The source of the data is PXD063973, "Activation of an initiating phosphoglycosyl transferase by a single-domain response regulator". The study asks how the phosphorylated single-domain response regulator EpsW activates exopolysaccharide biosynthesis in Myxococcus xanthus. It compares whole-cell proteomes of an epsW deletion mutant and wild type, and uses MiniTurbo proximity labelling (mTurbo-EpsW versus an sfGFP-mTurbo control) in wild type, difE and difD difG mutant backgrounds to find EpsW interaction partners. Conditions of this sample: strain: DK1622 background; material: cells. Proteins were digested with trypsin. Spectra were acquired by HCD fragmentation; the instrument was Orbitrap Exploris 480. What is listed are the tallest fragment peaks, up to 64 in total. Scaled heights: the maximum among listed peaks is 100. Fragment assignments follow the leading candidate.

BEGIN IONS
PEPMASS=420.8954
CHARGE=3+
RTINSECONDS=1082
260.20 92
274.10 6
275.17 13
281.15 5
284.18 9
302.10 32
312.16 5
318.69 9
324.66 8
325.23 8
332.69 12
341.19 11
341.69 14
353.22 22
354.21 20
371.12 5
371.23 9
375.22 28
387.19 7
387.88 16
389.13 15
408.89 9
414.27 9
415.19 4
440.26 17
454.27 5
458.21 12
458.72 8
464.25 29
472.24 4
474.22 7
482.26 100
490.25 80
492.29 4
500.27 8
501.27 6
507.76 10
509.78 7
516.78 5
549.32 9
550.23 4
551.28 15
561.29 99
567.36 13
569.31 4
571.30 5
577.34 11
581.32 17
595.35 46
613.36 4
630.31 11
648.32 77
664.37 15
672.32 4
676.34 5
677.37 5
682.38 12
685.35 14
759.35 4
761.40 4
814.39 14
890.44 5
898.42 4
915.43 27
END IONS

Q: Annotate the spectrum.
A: y2 260.20, y3 375.22, y4 490.25, y5 561.29, y5^2 281.15, y6 648.32, y6^2 324.66, y8 890.44, y9^2 509.78, b3 371.23, b4 500.27, y4-H2O 472.24, y6-H2O 630.31, b3-H2O 353.22, b4-H2O 482.26, b5-H2O 595.35, b6-H2O 682.38, b6-H2O^2 341.69, internal SAD 274.10, internal ADD 302.10, internal LSAD 387.19, internal SADD 389.13, internal ADDL 415.19

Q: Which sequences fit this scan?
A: ELKELSADDLK [secure]

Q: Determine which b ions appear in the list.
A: b3 and b4.

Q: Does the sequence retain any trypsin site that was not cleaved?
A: 1: after K3.

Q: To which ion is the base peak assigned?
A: m/z 482.26, ion b4-H2O, the first 4 residues (ELKE), charge 1+ after loss of water.

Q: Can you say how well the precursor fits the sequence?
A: Calc. m/z 420.8942, error +2.8 ppm.